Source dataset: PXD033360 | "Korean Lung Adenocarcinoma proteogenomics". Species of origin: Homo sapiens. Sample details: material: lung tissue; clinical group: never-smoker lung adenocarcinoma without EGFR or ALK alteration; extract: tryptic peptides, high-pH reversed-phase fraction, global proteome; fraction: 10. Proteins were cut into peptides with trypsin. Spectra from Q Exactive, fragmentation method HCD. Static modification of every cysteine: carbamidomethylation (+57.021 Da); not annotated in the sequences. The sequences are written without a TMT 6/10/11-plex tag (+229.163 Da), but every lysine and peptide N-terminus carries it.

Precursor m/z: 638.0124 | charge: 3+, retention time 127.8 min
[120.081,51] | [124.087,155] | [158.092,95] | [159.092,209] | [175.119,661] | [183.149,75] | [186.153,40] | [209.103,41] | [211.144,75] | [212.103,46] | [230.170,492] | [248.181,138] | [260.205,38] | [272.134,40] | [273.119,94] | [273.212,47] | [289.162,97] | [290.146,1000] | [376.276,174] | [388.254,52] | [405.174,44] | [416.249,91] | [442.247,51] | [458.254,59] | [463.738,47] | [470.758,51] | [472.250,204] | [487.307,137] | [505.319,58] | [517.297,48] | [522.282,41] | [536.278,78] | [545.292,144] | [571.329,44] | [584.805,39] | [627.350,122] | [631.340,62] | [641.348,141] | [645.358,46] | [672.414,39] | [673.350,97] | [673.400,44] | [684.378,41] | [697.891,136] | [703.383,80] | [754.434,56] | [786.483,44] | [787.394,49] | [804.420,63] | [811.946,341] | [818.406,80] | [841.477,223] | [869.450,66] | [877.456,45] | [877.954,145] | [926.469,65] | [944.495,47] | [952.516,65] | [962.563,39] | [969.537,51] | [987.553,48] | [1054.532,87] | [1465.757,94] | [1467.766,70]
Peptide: WEQNRQPLLLDDR
P(correct): 0.99
Modified residues: only the fixed ones
Molecular formula: C81[13C]4H135N24[15N]O25
Organism: Homo sapiens
Fragment ions: {"y(1)": 175.12, "y(2)": 290.15, "y(3)": 405.17, "y(5)": 631.34, "y(7)": 841.48, "y(8)": 969.54, "y(11) 2+": 684.38, "b(1)": 416.25, "b(2)": 545.29, "b(3)": 673.35, "b(4)": 787.39, "b(5) 2+": 472.25, "b(6) 2+": 536.28, "b(7) 2+": 584.81, "b(8) 2+": 641.35, "b(9) 2+": 697.89, "b(10) 2+": 754.43, "b(11) 2+": 811.95, "y(1)-NH3": 158.09, "y(2)-H2O": 272.13, "y(2)-NH3": 273.12, "y(8)-NH3": 952.52, "b(5)-NH3": 926.47, "b(5)-NH3 2+": 463.74, "b(6)-NH3": 1054.53, "a(1)": 388.25, "a(2)": 517.30, "a(3)": 645.36, "int. PL-CO": 183.15, "int. PL": 211.14, "Imm-W": 159.09, "intact tag": 230.17}